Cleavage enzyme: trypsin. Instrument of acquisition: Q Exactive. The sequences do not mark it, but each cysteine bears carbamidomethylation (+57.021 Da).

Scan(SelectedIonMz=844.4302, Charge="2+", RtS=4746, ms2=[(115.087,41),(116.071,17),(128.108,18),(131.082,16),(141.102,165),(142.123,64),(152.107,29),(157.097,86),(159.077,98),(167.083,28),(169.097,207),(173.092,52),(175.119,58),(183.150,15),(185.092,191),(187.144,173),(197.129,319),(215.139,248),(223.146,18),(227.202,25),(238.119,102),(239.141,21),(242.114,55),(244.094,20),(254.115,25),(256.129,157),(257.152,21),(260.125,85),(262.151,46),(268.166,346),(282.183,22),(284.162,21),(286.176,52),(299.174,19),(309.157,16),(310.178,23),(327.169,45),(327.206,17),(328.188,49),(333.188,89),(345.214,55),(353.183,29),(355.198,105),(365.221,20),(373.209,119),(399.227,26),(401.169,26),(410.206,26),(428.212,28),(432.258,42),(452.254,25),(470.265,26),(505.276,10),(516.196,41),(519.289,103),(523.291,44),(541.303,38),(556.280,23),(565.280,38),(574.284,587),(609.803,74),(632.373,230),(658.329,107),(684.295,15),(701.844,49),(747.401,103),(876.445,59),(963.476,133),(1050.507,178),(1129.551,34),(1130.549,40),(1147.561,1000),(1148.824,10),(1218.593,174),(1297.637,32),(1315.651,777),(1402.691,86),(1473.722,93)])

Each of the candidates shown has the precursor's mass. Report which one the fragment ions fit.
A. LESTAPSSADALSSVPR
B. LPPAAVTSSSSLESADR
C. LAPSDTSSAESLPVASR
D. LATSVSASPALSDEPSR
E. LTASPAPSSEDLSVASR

Select E (LTASPAPSSEDLSVASR). For the b and y ions, the match counts are 1 for A, 1 for B, 5 for C, 10 for D and 24 for E.

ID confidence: 0.99
Interpreted peaks: AS-CO internal at 131.082 | PA-CO internal at 141.102 | SP-CO internal at 157.097 | AS internal at 159.077 | SP-H2O internal at 167.083 | PA internal at 169.097 | TA internal at 173.092 | y1 at 175.119 | SP internal at 185.092 | a2 at 187.144 | b2-H2O at 197.129 | b2 at 215.139 | ASP-H2O internal at 238.119 | TAS-H2O internal at 242.114 | ASP internal at 256.129 | TAS internal at 260.125 | y2 at 262.151 | b3-H2O at 268.166 | b3 at 286.176 | ASPA internal at 327.169 | y3 at 333.188 | a4 at 345.214 | SPAP internal at 353.183 | b4-H2O at 355.198 | b4 at 373.209 | PSSE internal at 401.169 | y4 at 432.258 | b5-H2O at 452.254 | b5 at 470.265 | PSSED internal at 516.196 | y5 at 519.289 | b6-H2O at 523.291 | b6 at 541.303 | y11-H2O²⁺ at 565.280 | y11²⁺ at 574.284 | y12²⁺ at 609.803 | y6 at 632.373 | y13²⁺ at 658.329 | y14²⁺ at 701.844 | y7 at 747.401 | y8 at 876.445 | y9 at 963.476 | y10 at 1050.507 | y11-H2O at 1129.551 | y11-H2O isotope at 1130.549 | y11 at 1147.561 | y12 at 1218.593 | y13-H2O at 1297.637 | y13 at 1315.651 | y14 at 1402.691 | y15 at 1473.722